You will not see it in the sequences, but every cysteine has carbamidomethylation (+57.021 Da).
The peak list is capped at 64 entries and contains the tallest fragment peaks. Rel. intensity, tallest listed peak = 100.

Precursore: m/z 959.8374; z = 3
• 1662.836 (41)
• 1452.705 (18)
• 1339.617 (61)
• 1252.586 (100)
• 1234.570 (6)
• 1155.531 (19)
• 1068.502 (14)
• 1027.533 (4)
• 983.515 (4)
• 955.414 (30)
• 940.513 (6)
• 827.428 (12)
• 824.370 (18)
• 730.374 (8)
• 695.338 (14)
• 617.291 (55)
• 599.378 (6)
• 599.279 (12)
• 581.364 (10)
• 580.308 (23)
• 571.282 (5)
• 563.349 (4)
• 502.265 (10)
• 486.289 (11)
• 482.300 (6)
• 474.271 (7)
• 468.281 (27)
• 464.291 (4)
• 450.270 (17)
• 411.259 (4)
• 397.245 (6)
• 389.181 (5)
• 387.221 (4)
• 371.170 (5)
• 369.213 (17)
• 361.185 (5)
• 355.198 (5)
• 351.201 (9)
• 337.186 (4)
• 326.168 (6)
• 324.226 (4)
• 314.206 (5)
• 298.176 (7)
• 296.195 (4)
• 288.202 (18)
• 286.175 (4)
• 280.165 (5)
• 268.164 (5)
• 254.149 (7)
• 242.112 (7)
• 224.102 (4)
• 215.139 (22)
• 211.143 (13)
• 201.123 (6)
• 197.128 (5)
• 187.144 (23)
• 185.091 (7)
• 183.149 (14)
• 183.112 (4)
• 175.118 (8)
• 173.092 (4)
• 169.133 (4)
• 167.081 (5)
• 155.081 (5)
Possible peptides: {"TIVTALPGSFLDPLLSPSLMEDYELR": "99%"}
Modifications: none
Molecular formula: C131H209N29O41S
Calculated monoisotopic mass: 2876.4881 Da
Matched intensity: 82%
Bond coverage: 16 of 25
Source protein: Protein EFR3 homolog A (LOC103158858, A0A9J7K9S2)
Residues: 460-485
Species: Cricetulus griseus
Precursor neutral mass: 2876.490 Da
Residues whose order the peaks leave open: T1-I2, T4-A5, P7-D12, P13-L14, Y23-E24
Ions assigned: y1 175.118; y2 288.202; y4 580.308; y5 695.338; y6 824.370; y7 955.414; y8 1068.502; y9 1155.531; y10 1252.586; y11 1339.617; y12 1452.705; y14 1662.836; b2 215.139; b3 314.206; b5 486.289; b6 599.378; y10-H2O 1234.570; b2-H2O 197.128; b3-H2O 296.195; b4-H2O 397.245; b5-H2O 468.281; b6-H2O 581.364; a2 187.144; internal PG 155.081; internal SP-H2O 167.081; internal TA 173.092; internal VT-H2O 183.112; internal LP-CO 183.149; internal SP 185.091; internal VT 201.123; internal LP 211.143; internal PGS-H2O 224.102; internal PGS 242.112; internal LPG 268.164; internal LSP-H2O 280.165; internal TAL 286.175; internal LSP 298.176; internal PLL 324.226; internal LDP 326.168; internal LPGS 355.198; internal PGSF 389.181; internal PLLS 411.259; internal PGSFL 502.265; internal PGSFLD 617.291

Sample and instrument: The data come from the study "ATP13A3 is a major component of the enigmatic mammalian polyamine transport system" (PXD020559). The specimen is from Cricetulus griseus. Experimental condition: strain: CHO cells; material: cells; extract: membrane fraction. Protein cleavage by trypsin. Note that the instrument was Q Exactive HF. Where isotope peaks gave a fragment's charge, it was converted to its singly charged m/z.